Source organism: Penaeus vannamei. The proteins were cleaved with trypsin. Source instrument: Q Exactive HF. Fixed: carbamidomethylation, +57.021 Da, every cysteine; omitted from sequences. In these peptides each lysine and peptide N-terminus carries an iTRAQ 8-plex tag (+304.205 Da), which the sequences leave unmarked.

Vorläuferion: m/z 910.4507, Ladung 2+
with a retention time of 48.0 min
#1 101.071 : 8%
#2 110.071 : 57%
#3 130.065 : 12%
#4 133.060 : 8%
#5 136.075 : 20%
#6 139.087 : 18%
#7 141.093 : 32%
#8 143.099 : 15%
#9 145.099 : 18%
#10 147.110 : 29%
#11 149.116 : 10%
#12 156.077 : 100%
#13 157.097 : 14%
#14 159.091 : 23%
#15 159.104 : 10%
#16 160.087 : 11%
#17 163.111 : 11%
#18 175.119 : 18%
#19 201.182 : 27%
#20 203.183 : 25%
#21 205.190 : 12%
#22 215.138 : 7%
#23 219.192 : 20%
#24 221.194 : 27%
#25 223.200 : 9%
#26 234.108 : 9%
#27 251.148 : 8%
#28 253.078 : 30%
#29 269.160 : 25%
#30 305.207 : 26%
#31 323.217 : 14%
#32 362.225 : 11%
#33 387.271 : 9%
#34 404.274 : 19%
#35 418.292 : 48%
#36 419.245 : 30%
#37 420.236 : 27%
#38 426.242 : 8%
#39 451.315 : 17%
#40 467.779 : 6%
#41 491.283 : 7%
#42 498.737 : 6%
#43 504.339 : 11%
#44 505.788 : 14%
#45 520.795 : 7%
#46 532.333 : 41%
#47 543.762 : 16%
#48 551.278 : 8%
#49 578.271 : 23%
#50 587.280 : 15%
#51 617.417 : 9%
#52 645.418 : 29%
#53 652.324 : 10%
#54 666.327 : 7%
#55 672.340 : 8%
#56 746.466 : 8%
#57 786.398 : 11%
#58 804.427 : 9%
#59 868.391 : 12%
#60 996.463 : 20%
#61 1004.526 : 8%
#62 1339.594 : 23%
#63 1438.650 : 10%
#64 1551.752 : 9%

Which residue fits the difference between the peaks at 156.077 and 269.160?
It works out to 113.083, which fits leucine or isoleucine (L/I) (residue mass 113.084).

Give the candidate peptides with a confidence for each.
DMTSEQLDDVLLH
Estimated confidence: confident
Lower-ranked matches: none close

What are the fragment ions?
156.077 is y1; 269.160 is y2; 420.236 is b1; 551.278 is b2; 652.324 is b3; 868.391 is b5; 996.463 is b6; 1339.594 is b9; 1438.650 is b10; 1551.752 is b11; 251.148 is y2-H2O; 101.071 is imm. Q; 110.071 is imm. H